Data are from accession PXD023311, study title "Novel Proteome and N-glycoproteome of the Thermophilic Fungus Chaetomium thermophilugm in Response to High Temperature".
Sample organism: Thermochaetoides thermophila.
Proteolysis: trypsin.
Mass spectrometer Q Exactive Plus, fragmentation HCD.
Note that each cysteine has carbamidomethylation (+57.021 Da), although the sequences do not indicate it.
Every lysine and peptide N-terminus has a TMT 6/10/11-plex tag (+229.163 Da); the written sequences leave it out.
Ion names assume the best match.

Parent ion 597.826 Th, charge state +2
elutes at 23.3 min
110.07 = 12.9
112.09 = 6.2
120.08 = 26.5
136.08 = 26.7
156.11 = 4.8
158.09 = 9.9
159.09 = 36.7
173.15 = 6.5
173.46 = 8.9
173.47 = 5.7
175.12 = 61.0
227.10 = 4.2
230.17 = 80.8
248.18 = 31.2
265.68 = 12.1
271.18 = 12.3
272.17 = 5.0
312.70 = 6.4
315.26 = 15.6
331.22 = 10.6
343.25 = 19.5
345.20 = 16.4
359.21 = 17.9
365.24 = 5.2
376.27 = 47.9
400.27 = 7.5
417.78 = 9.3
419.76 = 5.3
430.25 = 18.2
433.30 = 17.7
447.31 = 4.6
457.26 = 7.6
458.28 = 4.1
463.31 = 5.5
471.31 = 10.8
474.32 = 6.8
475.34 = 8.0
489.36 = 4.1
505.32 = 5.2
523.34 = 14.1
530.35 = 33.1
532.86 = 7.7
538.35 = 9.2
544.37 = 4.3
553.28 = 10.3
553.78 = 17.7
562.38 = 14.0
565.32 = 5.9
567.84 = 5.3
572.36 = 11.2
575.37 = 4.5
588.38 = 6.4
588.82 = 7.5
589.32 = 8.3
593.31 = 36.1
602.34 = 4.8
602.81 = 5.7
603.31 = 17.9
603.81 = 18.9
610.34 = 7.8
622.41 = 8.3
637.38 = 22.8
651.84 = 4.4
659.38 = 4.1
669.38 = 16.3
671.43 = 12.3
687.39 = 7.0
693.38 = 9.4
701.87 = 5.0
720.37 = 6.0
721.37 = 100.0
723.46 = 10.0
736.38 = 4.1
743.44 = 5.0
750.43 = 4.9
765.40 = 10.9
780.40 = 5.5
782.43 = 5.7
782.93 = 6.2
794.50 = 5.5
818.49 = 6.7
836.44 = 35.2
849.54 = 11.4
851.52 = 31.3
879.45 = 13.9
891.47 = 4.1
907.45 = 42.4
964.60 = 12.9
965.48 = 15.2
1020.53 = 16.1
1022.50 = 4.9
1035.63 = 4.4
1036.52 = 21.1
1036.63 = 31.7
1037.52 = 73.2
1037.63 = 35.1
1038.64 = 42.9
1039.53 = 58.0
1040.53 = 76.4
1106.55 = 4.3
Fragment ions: y1 = 175.12, y4 = 602.34, y5 = 765.40, y6 = 836.44, b1 = 359.21, b2 = 430.25, b3 = 593.31, b4 = 721.37, b5 = 907.45, b6 = 1020.53, y1-NH3 = 158.09, y2-NH3 = 271.18, y3-NH3 = 457.26, a1 = 331.22, a3 = 565.32, a4 = 693.38, a5 = 879.45, p-H2O++ = 588.82, immonium R-NH3 = 112.09, immonium Y = 136.08, immonium W = 159.09, intact tag = 230.17, p-H2O++ isotope = 589.32
Matches:
1. EAYQWLR (99%)
Modifications: only the fixed ones | Formula: C53[13C]4H84N13[15N]O14 | Theoretical neutral mass: 1193.6396 Da | Explained intensity: 35% | Bond coverage: 6 of 6 | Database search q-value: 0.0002 | From protein: Dolichyl-diphosphooligosaccharide--protein glycosyltransferase subunit STT3 (CTHT_0009650, G0S0D7) | Protein positions: 715-721 | Taxon: Chaetomium thermophilum | Observed mass: 1193.637 Da
Probable co-eluting peptide: LGATVFK/2 at m/z 597.39, with y1 = 376.27, b2 = 400.27, b3 = 471.31, y2 = 523.34, b4 = 572.36, y3 = 622.41, y4 = 723.46, y5 = 794.50, y6 = 851.52